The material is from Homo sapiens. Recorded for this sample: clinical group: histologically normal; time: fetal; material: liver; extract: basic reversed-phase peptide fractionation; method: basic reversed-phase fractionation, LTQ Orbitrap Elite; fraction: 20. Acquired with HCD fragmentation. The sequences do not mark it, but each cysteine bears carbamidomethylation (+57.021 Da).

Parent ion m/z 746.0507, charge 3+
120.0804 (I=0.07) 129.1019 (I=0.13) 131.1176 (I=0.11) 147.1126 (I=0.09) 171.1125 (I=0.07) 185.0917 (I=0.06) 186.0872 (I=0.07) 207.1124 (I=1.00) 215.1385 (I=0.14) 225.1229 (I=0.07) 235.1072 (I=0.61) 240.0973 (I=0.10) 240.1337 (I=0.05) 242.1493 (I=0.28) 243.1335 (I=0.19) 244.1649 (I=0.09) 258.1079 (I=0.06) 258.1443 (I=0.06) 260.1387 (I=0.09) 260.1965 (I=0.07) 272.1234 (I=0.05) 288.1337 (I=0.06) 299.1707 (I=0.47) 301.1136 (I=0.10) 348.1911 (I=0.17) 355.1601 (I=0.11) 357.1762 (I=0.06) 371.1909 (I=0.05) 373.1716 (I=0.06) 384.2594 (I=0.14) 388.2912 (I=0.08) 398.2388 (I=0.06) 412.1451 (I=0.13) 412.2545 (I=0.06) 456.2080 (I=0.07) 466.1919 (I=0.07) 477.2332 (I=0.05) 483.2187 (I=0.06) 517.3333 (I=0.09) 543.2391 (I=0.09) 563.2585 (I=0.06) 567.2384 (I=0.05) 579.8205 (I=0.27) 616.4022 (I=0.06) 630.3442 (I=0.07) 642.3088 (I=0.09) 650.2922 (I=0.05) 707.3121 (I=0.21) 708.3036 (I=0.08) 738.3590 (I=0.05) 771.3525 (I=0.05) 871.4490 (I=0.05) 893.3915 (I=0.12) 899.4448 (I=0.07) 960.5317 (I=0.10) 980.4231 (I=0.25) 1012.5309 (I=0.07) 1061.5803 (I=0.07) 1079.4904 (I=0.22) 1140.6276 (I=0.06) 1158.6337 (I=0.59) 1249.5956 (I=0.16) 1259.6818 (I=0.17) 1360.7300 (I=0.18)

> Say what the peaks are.
* 120.0804 = imm. F
* 129.1019 = y1-H2O
* 147.1126 = y1
* 186.0872 = internal QG
* 207.1124 = a2
* 215.1385 = internal LE-CO
* 225.1229 = internal LE-H2O
* 235.1072 = b2
* 240.0973 = internal EQ-H2O
* 240.1337 = internal EK-H2O
* 243.1335 = internal LE
* 258.1079 = internal EQ
* 258.1443 = internal EK
* 260.1965 = y2
* 272.1234 = internal GDV
* 301.1136 = internal QGD
* 348.1911 = b3
* 357.1762 = internal EQV
* 371.1909 = internal LEQ
* 373.1716 = internal GDVT
* 388.2912 = y3
* 477.2332 = b4
* 517.3333 = y4
* 543.2391 = internal PTSEQ
* 579.8205 = y10++
* 616.4022 = y5
* 630.3442 = y11++
* 642.3088 = internal PTSEQV
* 871.4490 = y16-H2O++
* 960.5317 = y8
* 1061.5803 = y9
* 1140.6276 = y10-H2O
* 1158.6337 = y10
* 1259.6818 = y11
* 1360.7300 = y12

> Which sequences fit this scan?
* SFLEQGDVTTPTSEQVEKLK | 0.99

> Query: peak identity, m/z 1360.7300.
The ion y12 accounts for m/z 1360.7300: the last 12 residues (TTPTSEQVEKLK), charge 1+.

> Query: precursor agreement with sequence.
Calc. m/z 746.0496, error +1.4 ppm.